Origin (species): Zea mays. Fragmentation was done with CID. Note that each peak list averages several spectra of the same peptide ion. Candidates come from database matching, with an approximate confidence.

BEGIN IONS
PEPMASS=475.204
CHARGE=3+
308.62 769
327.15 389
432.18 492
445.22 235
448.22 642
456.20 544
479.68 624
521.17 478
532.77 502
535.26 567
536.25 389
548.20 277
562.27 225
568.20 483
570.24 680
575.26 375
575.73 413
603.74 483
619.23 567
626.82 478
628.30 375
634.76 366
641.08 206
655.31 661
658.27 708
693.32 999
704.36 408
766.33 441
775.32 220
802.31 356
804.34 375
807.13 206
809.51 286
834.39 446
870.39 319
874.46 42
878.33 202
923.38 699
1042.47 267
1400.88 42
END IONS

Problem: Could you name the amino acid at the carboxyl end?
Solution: Arginine, R.

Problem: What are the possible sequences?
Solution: HPHEDDASSSWR
Confidence: very strong
Next best: none

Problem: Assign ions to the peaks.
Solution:
- 308.62: b5^2
- 448.22: y3
- 479.68: b9-H2O^2
- 535.26: y4
- 536.25: y4+i
- 634.76: y11-H2O^2
- 693.32: y6
- 802.31: b7
- 923.38: y8

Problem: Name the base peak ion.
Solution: The peak at m/z 693.32 is the ion y6, which here means the last 6 residues (ASSSWR), charge 1+.

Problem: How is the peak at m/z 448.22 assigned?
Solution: The ion y3 accounts for m/z 448.22: the last 3 residues (SWR), charge 1+.

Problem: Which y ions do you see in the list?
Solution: y3, y4, y6 and y8.